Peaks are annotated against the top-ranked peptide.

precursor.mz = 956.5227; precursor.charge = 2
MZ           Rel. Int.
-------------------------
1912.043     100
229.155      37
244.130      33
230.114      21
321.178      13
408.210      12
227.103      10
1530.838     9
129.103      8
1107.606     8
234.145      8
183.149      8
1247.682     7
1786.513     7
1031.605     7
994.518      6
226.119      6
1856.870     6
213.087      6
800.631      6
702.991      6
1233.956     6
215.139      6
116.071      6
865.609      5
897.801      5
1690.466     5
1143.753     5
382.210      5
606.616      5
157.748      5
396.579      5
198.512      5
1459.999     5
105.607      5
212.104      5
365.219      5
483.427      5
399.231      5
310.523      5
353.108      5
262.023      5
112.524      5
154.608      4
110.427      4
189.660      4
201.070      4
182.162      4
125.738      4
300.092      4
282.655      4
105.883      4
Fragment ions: -
Top hit: no reliable match
Neutral mass: 1911.031 Da

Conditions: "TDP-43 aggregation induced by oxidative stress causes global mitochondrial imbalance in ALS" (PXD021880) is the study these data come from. The sample was prepared from Mus musculus. Cleavage enzyme: trypsin. The instrument was Q Exactive HF. These are deconvoluted peaks, so an ion of higher charge, the precursor included, can appear at its 1+ m/z.